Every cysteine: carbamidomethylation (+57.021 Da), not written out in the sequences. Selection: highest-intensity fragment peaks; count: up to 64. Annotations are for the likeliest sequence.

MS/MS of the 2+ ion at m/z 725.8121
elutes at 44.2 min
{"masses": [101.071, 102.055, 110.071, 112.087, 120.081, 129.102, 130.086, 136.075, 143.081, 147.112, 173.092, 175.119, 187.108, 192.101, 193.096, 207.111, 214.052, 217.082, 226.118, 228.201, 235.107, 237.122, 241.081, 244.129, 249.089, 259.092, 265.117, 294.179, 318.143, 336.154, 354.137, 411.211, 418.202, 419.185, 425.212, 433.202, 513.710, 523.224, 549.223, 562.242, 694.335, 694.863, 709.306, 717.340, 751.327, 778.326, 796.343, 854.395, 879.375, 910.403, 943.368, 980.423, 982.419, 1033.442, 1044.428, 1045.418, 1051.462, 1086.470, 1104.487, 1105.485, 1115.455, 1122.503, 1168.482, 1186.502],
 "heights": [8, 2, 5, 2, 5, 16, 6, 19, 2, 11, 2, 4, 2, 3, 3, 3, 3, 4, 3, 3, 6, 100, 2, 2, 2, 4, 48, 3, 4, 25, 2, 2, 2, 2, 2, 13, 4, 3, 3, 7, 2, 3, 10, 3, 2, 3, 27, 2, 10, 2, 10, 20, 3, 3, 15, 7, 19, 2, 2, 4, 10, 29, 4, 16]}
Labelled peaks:
102.055,imm E
112.087,imm R-17
120.081,imm F
136.075,imm Y
143.081,int(AA)
173.092,int(AT)
207.111,int(YA-28)
226.118,int(AAT-18)
235.107,int(YA)
237.122,a2
244.129,int(AAT)
249.089,int(TM(ox))
259.092,y2-18
265.117,b2
318.143,b3-18
336.154,b3
433.202,y3
513.710,y8-18^2
549.223,y9-18^2
562.242,y4
709.306,y5
778.326,y6-18
796.343,y6
879.375,y7-64
943.368,y7
980.423,y8-64
1044.428,y8
1051.462,y9-64
1115.455,y9
1122.503,y10-64
1168.482,y10-18
1186.502,y10
Shortlist: {"TYAATM(ox)SFQ(deam)REE": "99%"}
Modifications: oxidation on M6 and deamidation on Q9
Calculated monoisotopic mass: 1449.6082 Da
Error: +1.0 ppm
Intensity explained: 78%
Bonds covered: 8 of 11

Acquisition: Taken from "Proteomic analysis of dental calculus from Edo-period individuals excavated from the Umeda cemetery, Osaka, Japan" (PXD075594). Sample conditions: organism: Homo sapiens; material: dental calculus (archaeological). The proteins had been digested by trypsin. The mass spectrometer used was Q Exactive Plus, with HCD as the fragmentation method.